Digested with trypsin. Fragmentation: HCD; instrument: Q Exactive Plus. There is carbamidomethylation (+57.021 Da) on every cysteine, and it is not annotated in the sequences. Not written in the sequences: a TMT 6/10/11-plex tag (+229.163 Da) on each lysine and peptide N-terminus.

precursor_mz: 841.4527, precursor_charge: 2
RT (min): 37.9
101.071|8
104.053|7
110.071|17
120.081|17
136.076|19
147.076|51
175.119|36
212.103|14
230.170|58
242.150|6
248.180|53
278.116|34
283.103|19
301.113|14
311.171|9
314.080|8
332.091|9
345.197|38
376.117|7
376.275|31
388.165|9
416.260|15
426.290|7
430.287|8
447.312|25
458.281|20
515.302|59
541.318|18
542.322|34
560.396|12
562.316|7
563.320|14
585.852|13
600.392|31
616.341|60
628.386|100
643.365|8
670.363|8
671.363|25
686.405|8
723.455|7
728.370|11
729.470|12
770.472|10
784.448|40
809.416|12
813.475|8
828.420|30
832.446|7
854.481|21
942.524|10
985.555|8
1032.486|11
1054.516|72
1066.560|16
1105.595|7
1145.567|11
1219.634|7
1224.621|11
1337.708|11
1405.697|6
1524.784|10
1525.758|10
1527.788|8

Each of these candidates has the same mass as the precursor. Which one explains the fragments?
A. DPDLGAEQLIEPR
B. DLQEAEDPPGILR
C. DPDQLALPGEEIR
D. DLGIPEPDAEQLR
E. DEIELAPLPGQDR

Select D (DLGIPEPDAEQLR).

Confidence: 99%
Fragment ions:
y1	175.119
y3	416.260
y5	616.341
y7	828.420
y9	1054.516
y11	1224.621
y12	1337.708
b1	345.197
b2	458.281
b3	515.302
b4	628.386
b6	854.481
b8	1066.560
a2	430.287
a4	600.392
parent-H2O²⁺	832.446
imm. Q	101.071
tag ion	230.170